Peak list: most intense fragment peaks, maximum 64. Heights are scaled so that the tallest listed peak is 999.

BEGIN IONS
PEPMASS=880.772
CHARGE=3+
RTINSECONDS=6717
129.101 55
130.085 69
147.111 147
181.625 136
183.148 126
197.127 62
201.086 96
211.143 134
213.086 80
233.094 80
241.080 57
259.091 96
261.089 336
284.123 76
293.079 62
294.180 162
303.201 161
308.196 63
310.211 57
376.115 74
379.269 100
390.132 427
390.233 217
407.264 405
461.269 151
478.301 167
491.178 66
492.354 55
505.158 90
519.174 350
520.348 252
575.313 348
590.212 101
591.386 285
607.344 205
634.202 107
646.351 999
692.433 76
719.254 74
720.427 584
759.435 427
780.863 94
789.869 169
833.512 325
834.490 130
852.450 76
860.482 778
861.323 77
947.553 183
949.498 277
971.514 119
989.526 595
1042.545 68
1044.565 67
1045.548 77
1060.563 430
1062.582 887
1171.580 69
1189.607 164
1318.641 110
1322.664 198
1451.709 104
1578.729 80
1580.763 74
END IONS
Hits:
1. IPPVLAELNDPM[+31.9898]EEAETIANASGVK: 0.85
Formula: C113H186N28O42S
Matched intensity: 92%
Observed mass: 2639.294 Da
Order not fixed by the main ion series: I1-P2, P11-M12, G23-V24
Annotation:
129.10: y1-18
130.09: y1-17
147.11: y1
183.15: a2
197.13: PV internal
201.09: AE internal
211.14: b2
213.09: DP internal
233.09: PM[+31.9898]-28 internal
241.08: EE-18 internal
259.09: EE internal
261.09: PM[+31.9898] internal
293.08: M[+31.9898]E internal
294.18: PPV internal
303.20: y3
308.20: b3
310.21: PVL internal
376.12: DPM[+31.9898] internal
379.27: a4
390.13: PM[+31.9898]E internal
390.23: y4
407.26: b4
461.27: y5
478.30: PPVLA internal
492.35: a5
505.16: DPM[+31.9898]E internal
519.17: PM[+31.9898]EE internal
520.35: b5
575.31: y6
590.21: PM[+31.9898]EEA internal
591.39: b6
607.34: PPVLAE internal
646.35: y7
692.43: a7
719.25: PM[+31.9898]EEAE internal
720.43: b7
759.44: y8
780.86: y15-18(2+)
789.87: y15(2+)
833.51: b8
860.48: y9
947.55: b9
971.51: y10-18
989.53: y10
1042.55: y11-18
1044.57: b10-18
1045.55: b10-17
1060.56: y11
1062.58: b10
1189.61: y12
1318.64: y13
1322.66: b12
1451.71: b13
1578.73: y15
1580.76: b14

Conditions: Organism: Arabidopsis thaliana. The sample: genotype: DCS2 overexpression (YFP tag); treatment: immunoprecipitation bait DCS2 (YFP tag). Proteins were proteolysed with trypsin. The spectra come from Orbitrap Fusion, and fragmentation was by HCD.